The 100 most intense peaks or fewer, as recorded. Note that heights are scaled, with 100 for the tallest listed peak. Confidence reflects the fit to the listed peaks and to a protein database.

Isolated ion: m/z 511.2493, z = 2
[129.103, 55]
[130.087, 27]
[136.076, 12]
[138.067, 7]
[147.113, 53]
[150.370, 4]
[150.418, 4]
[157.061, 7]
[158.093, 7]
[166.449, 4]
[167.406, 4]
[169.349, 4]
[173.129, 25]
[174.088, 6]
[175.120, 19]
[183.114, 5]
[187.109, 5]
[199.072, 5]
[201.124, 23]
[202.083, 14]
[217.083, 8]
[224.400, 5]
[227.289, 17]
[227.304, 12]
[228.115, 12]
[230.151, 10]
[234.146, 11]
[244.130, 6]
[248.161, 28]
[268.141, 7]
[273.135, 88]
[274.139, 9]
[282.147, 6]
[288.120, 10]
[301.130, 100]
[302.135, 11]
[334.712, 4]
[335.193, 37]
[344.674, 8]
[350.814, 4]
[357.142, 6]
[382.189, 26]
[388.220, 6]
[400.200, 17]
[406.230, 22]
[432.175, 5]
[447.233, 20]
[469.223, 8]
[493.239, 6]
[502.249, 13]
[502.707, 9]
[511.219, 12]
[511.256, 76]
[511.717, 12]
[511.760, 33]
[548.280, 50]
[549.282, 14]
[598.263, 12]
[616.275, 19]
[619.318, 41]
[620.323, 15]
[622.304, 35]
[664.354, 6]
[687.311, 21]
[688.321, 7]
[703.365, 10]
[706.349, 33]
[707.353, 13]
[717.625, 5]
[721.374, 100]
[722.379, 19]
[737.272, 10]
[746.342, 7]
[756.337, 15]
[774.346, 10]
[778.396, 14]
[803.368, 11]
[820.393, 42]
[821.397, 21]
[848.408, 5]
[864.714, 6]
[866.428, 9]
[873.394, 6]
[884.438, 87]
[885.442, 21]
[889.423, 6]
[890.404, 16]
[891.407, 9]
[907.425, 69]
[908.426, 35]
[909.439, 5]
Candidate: HYVSEASTK, probability 99%
PTMs: none; Formula: C44H68N12O16; Calculated monoisotopic mass: 1020.4876 Da; Precursor error: -3.5 ppm; Share of listed intensity explained: 58%; Backbone bonds with an ion: 8 of 8; Measured neutral mass: 1020.484 Da; Order not shown by the fragments: none
Fragment matches: 129.103 y1-H2O+, 130.087 y1-NH3+, 136.076 imm. Y, 147.113 y1+, 187.109 internal VS, 199.072 internal SE-H2O, 217.083 internal SE, 230.151 y2-H2O+, 248.161 y2+, 268.141 y5++, 273.135 a2+, 274.139 a2+ isotope, 288.120 internal SEA, 301.130 b2+, 302.135 b2+ isotope, 335.193 y3+, 382.189 b3-H2O+, 388.220 y4-H2O+, 400.200 b3+, 406.230 y4+, 469.223 b4-H2O+, 502.249 precursor-H2O++, 511.256 precursor++, 511.760 precursor++ isotope, 598.263 b5-H2O+, 616.275 b5+, 622.304 y6+, 687.311 b6+, 703.365 y7-H2O+, 721.374 y7+, 722.379 y7+ isotope, 756.337 b7-H2O+, 774.346 b7+, 866.428 y8-H2O+, 884.438 y8+, 885.442 y8+ isotope

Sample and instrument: The sample under study is from Arabidopsis thaliana. Proteolysis was carried out with trypsin. Precursors were fragmented using HCD; instrument: Orbitrap Exploris 480.